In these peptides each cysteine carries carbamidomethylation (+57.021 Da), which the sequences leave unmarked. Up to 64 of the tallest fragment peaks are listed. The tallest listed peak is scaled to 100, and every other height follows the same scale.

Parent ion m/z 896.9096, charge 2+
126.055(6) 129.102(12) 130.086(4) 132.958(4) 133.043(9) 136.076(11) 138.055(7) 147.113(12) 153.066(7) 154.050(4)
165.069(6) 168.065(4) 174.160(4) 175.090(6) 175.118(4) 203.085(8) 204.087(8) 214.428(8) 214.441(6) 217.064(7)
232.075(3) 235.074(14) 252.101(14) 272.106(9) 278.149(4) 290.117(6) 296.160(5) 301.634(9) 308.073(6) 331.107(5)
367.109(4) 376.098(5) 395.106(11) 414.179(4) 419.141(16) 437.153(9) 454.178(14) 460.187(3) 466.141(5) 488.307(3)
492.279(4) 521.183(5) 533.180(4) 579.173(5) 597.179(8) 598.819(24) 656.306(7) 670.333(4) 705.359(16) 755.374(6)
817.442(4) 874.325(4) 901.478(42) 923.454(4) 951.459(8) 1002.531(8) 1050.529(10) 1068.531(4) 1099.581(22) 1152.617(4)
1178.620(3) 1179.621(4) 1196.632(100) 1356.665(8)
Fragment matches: 129.102 [y1-H2O]; 130.086 [y1-NH3]; 133.043 [imm C(cam)]; 147.113 [y1]; 175.090 [a2]; 203.085 [b2]; 217.064 [internal SM(ox)-H2O]; 235.074 [internal SM(ox)]; 272.106 [b3-H2O]; 278.149 [internal PPT-H2O]; 290.117 [b3]; 296.160 [internal PPT]; 308.073 [internal M(ox)C]; 395.106 [internal SM(ox)C]; 414.179 [internal PVGC]; 419.141 [b4-H2O]; 437.153 [b4]; 460.187 [internal GCEL]; 488.307 [y4]; 492.279 [internal PPTPV]; 533.180 [b5-CH4SO]; 579.173 [b5-H2O]; 597.179 [b5]; 598.819 [y11++]; 656.306 [internal PVGCEL]; 705.359 [y6]; 874.325 [b8-H2O]; 901.478 [y8]; 1002.531 [y9]; 1099.581 [y10]; 1178.620 [y11-H2O]; 1179.621 [y11-H2O isotope]; 1196.632 [y11]; 1356.665 [y12]
Rank 1: AMSM(ox)CPPTPVGCELVK [confident]
Modified residues: oxidation on M4
Calculated monoisotopic mass: 1791.8028 Da
Mass error: +1.0 ppm
Matched intensity: 69%
Bonds covered: 10 of 15
Neutral mass: 1791.805 Da
Order taken from the database: A1-M2, P9-V10, G11-C12, E13-V15

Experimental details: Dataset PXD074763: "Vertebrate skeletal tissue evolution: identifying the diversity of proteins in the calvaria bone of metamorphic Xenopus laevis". The sample was prepared from Xenopus laevis. Conditions of this sample: material: calvaria bone (frontoparietal); time: stage NF60 (metamorphic tadpole). Proteins were digested with trypsin. The mass spectrometer used was Q Exactive HF-X, with HCD as the fragmentation method.